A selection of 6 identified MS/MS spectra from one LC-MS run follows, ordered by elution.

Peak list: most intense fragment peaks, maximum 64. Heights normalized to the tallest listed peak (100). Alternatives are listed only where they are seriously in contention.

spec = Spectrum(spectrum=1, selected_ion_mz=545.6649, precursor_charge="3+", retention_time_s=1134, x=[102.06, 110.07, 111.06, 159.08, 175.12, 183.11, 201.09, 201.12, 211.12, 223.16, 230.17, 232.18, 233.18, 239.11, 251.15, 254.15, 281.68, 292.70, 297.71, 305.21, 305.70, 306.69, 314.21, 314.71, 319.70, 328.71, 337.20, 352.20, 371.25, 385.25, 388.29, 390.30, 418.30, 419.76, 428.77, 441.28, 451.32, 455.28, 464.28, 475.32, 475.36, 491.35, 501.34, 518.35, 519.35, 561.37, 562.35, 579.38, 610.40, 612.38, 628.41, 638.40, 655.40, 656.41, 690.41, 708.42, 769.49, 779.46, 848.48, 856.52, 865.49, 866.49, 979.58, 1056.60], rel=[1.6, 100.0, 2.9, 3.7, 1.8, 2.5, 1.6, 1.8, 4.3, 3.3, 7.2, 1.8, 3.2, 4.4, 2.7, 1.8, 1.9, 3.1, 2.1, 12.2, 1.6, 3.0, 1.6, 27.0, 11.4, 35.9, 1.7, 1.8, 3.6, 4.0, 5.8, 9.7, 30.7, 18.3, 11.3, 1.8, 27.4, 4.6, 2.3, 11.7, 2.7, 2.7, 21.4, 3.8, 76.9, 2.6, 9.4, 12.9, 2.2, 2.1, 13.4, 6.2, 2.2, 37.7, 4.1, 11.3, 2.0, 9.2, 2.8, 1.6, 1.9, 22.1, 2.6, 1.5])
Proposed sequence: [TMTpro]-ITHISAEQK[TMTpro]
Assignment confidence: secure, 99%
Fragment annotation: y1 at 451.32, y2 at 579.38, y3 at 708.42, y4 at 779.46, y5 at 866.49, y6 at 979.58, b1 at 418.30, b2 at 519.35, b3 at 656.41, b3^2 at 328.71, b4 at 769.49, b4^2 at 385.25, b5 at 856.52, b5^2 at 428.77, b6^2 at 464.28, b7 at 1056.60, y2-18 at 561.37, y2-17 at 562.35, y2-17^2 at 281.68, y3-18 at 690.41, y5-18 at 848.48, b2-18 at 501.34, b3-18 at 638.40, b3-18^2 at 319.70, b5-18^2 at 419.76, b6-18^2 at 455.28, a1 at 390.30, a2 at 491.35, a3 at 628.41, int. SA at 159.08, int. IS-18 at 183.11, int. AE at 201.09, int. IS at 201.12, int. TH-28 at 211.12, int. HI-28 at 223.16, int. TH at 239.11, int. HI at 251.15, int. THI at 352.20, imm(E) at 102.06, imm(H) at 110.07, whole tag at 305.21

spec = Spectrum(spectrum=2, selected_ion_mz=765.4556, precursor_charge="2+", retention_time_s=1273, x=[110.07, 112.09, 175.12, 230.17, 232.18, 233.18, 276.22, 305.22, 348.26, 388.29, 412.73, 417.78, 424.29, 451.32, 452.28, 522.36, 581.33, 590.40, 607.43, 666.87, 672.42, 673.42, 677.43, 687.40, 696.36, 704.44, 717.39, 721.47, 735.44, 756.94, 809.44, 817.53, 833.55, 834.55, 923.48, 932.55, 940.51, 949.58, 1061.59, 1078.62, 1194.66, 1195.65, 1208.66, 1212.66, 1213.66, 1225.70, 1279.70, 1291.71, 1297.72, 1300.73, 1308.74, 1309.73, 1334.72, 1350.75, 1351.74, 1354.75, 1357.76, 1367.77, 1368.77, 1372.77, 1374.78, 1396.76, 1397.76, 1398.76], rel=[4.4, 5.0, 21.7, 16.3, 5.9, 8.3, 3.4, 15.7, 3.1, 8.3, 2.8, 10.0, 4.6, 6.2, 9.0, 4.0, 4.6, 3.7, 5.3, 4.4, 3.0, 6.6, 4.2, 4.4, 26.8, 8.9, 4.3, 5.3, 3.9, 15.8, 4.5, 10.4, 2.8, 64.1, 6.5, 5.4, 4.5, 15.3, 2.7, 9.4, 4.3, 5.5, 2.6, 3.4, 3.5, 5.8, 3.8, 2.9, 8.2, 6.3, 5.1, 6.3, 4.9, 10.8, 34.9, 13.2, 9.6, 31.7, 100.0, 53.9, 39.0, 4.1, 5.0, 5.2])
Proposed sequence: [TMTpro]-FEDLNK[TMTpro]R
Assignment confidence: secure, 99%
Fragment annotation: y1 at 175.12, y2 at 607.43, y3 at 721.47, y4 at 834.55, y4^2 at 417.78, y5 at 949.58, y6 at 1078.62, b1 at 452.28, b2 at 581.33, b3 at 696.36, b4 at 809.44, b5 at 923.48, y2-17 at 590.40, y3-17 at 704.44, y4-17 at 817.53, y5-17 at 932.55, y6-17 at 1061.59, a1 at 424.29, parent-17^2 at 756.94, imm(R-17) at 112.09, whole tag at 305.22

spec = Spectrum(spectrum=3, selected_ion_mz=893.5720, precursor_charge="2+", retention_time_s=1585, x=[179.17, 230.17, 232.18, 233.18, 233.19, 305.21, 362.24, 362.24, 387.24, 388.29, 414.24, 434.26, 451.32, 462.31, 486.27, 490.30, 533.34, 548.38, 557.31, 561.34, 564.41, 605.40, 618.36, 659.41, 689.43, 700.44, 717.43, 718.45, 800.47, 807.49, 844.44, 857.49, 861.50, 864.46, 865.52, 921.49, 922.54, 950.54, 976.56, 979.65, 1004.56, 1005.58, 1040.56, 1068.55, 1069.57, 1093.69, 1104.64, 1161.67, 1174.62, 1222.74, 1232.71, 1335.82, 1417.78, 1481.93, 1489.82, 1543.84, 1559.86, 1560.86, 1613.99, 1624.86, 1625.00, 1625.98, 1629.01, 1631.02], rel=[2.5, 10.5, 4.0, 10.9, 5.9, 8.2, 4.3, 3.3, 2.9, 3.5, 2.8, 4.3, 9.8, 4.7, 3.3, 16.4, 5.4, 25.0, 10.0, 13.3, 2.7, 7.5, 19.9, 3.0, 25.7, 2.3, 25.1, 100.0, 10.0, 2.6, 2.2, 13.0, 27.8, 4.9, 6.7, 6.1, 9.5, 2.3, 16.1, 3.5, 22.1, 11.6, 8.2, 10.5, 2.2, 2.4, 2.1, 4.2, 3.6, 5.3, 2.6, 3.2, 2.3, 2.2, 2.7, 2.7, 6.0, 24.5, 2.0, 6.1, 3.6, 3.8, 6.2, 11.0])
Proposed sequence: [TMTpro]-ELK[TMTpro]NEIK[TMTpro]
Assignment confidence: probable, 90%
Fragment annotation: y1 at 451.32, y2 at 564.41, y4 at 807.49, b1 at 434.26, b3 at 979.65, b4 at 1093.69, b5 at 1222.74, b6 at 1335.82, b6-18^2 at 659.41, whole tag at 305.21

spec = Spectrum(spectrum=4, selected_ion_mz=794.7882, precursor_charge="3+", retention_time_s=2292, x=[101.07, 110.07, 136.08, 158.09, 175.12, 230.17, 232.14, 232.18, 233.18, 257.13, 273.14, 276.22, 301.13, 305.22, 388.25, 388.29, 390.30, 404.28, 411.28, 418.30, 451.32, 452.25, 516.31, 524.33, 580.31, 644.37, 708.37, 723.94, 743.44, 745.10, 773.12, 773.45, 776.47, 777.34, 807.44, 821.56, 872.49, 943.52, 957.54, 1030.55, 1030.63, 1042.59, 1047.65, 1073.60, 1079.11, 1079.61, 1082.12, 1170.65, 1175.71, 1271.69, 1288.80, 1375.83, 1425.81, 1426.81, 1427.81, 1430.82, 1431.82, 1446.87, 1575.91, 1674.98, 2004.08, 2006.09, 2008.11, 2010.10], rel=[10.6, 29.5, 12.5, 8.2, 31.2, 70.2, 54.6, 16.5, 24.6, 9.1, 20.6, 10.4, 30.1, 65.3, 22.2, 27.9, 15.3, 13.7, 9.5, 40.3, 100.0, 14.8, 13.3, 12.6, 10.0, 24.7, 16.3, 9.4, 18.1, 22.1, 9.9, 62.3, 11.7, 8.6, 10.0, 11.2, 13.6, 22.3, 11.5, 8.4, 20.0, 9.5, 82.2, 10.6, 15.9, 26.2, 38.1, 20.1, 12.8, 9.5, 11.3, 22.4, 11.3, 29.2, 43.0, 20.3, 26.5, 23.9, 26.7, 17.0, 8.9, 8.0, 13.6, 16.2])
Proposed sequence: [TMTpro]-M[Oxidation]QQVEASLQPETLRK[TMTpro]
Assignment confidence: secure, 99%
Fragment annotation: y1 at 451.32, y4 at 821.56, y4^2 at 411.28, y6 at 1047.65, y6^2 at 524.33, y7 at 1175.71, y8 at 1288.80, y9 at 1375.83, y10 at 1446.87, y10^2 at 723.94, y11 at 1575.91, y12 at 1674.98, y14^3 at 644.37, b1 at 452.25, b2 at 580.31, b3 at 708.37, b4 at 807.44, y6-17 at 1030.63, y14-17^2 at 957.54, b2-64 at 516.31, b4-64 at 743.44, b5-64 at 872.49, b6-64 at 943.52, b7-64 at 1030.55, b9-64 at 1271.69, parent-64^3 at 773.45, imm(Q) at 101.07, whole tag at 305.22

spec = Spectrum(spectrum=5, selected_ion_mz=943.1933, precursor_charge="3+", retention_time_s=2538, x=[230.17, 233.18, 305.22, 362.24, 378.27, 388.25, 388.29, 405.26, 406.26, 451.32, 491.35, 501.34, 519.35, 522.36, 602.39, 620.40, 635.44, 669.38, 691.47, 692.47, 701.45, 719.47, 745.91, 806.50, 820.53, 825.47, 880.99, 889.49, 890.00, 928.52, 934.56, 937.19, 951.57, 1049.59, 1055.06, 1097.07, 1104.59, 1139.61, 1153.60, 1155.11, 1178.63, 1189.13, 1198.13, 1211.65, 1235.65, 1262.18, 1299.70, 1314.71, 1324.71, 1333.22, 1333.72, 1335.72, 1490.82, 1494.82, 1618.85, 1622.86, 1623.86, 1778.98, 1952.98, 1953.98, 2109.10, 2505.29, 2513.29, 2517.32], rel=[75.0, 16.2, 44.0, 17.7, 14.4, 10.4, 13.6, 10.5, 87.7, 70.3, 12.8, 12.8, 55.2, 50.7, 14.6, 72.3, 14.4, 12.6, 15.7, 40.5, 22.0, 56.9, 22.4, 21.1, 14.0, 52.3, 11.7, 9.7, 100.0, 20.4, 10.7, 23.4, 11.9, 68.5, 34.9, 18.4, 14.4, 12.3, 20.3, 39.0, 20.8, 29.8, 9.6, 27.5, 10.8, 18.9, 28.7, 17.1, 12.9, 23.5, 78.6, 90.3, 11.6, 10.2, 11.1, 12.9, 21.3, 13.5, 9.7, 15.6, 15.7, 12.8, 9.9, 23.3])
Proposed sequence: [TMTpro]-TITVSQDEGVRPSTTMQGLAK[TMTpro]
Assignment confidence: secure, 99%
Fragment annotation: y1 at 451.32, y2 at 522.36, y3 at 635.44, y4 at 692.47, y5 at 820.53, y6 at 951.57, y10^2 at 669.38, y13^2 at 825.47, y14 at 1778.98, y14^2 at 890.00, y17 at 2109.10, y17^2 at 1055.06, y18^2 at 1104.59, y19^2 at 1155.11, y20^2 at 1211.65, b1 at 406.26, b2 at 519.35, b3 at 620.40, b4 at 719.47, b5 at 806.50, b6 at 934.56, b7 at 1049.59, b8 at 1178.63, b9 at 1235.65, b11 at 1490.82, b11^2 at 745.91, b18^2 at 1097.07, b19^2 at 1153.60, b20^2 at 1189.13, y14-18^2 at 880.99, b2-18 at 501.34, b3-18 at 602.39, b4-18 at 701.45, a1 at 378.27, a2 at 491.35, a4 at 691.47, parent-18^3 at 937.19, whole tag at 305.22

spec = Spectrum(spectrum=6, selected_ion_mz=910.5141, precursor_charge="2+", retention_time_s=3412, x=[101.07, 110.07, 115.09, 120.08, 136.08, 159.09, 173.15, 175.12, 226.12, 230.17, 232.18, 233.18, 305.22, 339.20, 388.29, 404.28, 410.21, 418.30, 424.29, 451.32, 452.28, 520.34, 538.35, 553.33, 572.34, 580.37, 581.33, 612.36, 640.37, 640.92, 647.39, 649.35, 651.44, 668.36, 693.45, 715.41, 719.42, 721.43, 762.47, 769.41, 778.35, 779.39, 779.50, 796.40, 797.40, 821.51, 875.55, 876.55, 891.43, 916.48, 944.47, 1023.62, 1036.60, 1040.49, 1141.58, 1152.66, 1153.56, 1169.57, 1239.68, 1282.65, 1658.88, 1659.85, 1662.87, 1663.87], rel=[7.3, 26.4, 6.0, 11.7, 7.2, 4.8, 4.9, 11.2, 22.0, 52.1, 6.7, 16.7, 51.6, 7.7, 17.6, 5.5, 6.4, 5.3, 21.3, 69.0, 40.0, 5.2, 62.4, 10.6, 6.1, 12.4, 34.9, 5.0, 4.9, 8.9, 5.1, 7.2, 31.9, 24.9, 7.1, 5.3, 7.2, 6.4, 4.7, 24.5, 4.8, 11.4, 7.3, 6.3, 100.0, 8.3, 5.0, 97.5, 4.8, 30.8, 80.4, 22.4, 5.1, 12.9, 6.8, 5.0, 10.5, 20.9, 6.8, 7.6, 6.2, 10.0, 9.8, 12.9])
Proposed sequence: [TMTpro]-FESEFPQISK[TMTpro]
Assignment confidence: secure, 99%
Fragment annotation: y1 at 451.32, y2 at 538.35, y3 at 651.44, y4 at 779.50, y5 at 876.55, y6 at 1023.62, y7 at 1152.66, b1 at 452.28, b2 at 581.33, b3 at 668.36, b4 at 797.40, b5 at 944.47, y2-18 at 520.34, y4-17 at 762.47, b4-18 at 779.39, a1 at 424.29, a2 at 553.33, a3 at 640.37, a4 at 769.41, a5 at 916.48, int. PQ at 226.12, int. PQI at 339.20, imm(Q) at 101.07, imm(F) at 120.08, whole tag at 305.22

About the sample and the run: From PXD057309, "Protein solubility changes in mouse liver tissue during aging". Source species: Mus musculus. Liver fractions run on short gels, in-gel trypsin digestion, TMT 18-plex labelling, pooled, basic pH reverse-phase offline fractionation, nano C18 acidic LC-MS/MS (90 min) in data-dependent HCD mode. The sample: run type: fraction series; material: liver; fraction: 48. Digestion was done with trypsin. Instrument: Orbitrap Exploris 480 (fragmentation by HCD).